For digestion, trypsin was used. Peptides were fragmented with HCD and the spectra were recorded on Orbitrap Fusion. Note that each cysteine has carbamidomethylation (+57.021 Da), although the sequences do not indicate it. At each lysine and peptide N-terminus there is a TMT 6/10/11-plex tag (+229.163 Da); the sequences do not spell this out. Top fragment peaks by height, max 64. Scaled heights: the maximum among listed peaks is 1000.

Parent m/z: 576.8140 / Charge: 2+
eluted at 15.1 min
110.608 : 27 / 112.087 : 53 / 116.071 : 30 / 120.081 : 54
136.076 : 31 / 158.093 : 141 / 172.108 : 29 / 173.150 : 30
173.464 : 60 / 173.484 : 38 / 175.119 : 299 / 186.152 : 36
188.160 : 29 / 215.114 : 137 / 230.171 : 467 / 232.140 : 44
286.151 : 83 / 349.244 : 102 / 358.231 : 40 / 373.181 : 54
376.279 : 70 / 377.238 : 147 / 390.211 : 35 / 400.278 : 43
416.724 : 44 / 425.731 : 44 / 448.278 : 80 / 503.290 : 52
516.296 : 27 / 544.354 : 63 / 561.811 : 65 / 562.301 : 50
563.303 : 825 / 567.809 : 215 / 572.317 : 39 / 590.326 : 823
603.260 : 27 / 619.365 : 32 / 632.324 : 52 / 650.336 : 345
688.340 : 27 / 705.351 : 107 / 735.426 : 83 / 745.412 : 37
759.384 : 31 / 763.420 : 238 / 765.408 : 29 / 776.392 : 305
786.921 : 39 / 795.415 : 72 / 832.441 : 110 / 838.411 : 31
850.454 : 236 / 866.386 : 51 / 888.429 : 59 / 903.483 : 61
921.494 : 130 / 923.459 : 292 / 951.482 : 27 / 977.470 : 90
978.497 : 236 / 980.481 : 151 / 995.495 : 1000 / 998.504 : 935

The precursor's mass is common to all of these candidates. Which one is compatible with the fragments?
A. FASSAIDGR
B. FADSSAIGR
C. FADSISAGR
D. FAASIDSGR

FADSISAGR, candidate C. Matched ions (b and y): 8 for A, 12 for B, 15 for C and 8 for D.

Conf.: secure
Assignments: 112.087 immonium R-NH3, 120.081 immonium F, 158.093 y1-NH3, 175.119 y1, 215.114 y2-NH3, 230.171 cleaved tag, 232.140 y2, 286.151 y3-NH3, 349.244 a1, 373.181 y4-NH3, 377.238 b1, 390.211 y4, 448.278 b2, 503.290 y5, 563.303 b3, 567.809 parent-H2O++, 572.317 y6-H2O, 590.326 y6, 632.324 b4-H2O, 650.336 b4, 705.351 y7, 735.426 a5, 745.412 b5-H2O, 763.420 b5, 776.392 y8, 832.441 b6-H2O, 850.454 b6, 903.483 b7-H2O, 921.494 b7, 978.497 b8